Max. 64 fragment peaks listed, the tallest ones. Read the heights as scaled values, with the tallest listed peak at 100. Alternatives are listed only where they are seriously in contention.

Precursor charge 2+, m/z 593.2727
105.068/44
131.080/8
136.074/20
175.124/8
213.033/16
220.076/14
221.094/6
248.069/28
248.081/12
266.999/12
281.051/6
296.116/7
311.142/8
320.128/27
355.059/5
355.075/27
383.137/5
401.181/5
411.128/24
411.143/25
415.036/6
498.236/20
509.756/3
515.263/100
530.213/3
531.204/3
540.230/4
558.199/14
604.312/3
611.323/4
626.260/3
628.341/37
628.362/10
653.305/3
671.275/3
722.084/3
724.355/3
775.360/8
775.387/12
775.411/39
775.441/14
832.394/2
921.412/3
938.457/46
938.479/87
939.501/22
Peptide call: SC[+57.0215]YFIPNER
Assignment confidence: 0.99
Modified residues: carbamidomethylation on C2 | Chemical formula: C52H76N14O16S | Error: +2.0 ppm | Share of listed intensity explained: 53% | Bonds covered: 4 of 8 | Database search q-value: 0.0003 | From protein: Beta-microseminoprotein (MSMB, Q3I204) | Residues whose order the peaks leave open: S1-C2, P6-R9
Marked peaks: {"515.263": "y4", "628.341": "y5", "775.411": "y6", "938.479": "y7", "248.069": "b2", "411.128": "b3", "558.199": "b4", "671.275": "b5", "401.181": "y3-NH3", "498.236": "y4-NH3", "611.323": "y5-NH3", "220.076": "a2", "383.137": "a3", "136.074": "immonium Y"}

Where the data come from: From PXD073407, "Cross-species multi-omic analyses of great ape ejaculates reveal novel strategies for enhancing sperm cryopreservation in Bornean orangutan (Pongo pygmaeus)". Species listed for the study: Pan troglodytes and Pongo pygmaeus. Recorded for this sample: material: sperm cells. Digestion: trypsin. Spectra from Orbitrap Fusion.